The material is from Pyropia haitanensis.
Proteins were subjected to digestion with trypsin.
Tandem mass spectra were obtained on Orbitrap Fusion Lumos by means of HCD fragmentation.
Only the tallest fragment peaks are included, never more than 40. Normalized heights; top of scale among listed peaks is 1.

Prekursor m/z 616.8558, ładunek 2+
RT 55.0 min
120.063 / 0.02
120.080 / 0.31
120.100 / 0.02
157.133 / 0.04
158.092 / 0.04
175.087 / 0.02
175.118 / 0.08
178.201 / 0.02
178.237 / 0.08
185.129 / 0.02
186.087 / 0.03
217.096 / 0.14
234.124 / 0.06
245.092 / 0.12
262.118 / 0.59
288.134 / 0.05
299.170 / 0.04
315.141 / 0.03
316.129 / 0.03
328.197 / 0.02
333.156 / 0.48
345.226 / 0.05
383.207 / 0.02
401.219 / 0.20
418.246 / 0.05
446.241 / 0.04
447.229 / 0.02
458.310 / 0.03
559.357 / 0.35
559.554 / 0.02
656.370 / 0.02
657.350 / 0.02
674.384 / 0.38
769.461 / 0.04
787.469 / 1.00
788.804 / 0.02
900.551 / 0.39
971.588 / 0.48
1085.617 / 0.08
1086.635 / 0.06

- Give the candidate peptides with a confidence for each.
  FNAILDTLGIR - 99%

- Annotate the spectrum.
  175.118 (y1+); 345.226 (y3+); 458.310 (y4+); 559.357 (y5+); 674.384 (y6+); 787.469 (y7+); 900.551 (y8+); 971.588 (y9+); 262.118 (b2+); 333.156 (b3+); 446.241 (b4+); 158.092 (y1-NH3+); 328.197 (y3-NH3+); 656.370 (y6-H2O+); 769.461 (y7-H2O+); 245.092 (b2-NH3+); 315.141 (b3-H2O+); 316.129 (b3-NH3+); 234.124 (a2+); 418.246 (a4+); 157.133 (internal AI-CO); 185.129 (internal AI); 186.087 (internal NA); 299.170 (internal NAI); 120.080 (Imm-F)

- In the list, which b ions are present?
  b2, b3 and b4.

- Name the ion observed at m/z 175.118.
  Ion: y1+. m/z: 175.118. Corresponds to the last residue (R), charge 1+.

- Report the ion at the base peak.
  The signal at m/z 787.469 is annotated y7+: the last 7 residues (LDTLGIR), charge 1+.